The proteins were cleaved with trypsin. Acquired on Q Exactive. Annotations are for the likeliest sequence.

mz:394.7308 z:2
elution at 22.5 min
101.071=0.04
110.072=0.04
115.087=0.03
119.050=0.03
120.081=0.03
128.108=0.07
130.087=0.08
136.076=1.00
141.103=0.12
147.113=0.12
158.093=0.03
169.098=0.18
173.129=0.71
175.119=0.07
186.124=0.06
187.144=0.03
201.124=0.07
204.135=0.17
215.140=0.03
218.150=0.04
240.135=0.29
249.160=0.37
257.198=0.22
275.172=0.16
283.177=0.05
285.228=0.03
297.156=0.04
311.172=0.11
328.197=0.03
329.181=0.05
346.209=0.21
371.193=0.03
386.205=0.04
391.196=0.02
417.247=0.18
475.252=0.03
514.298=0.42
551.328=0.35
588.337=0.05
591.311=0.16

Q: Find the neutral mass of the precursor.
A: Applying (m/z − 1.00728) × 2 yields 787.447 Da.

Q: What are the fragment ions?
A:
| m/z | ion |
|---|---|
| 101.071 | imm(Q) |
| 130.087 | y(1)-17 |
| 147.113 | y(1) |
| 173.129 | a(2) |
| 201.124 | b(2) |
| 218.150 | y(2) |
| 328.197 | y(3)-18 |
| 329.181 | y(3)-17 |
| 346.209 | y(3) |
| 371.193 | internal LEQ |
| 475.252 | y(4) |
| 588.337 | y(5) |

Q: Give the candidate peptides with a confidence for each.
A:
  SILEQAK (confidence 95%)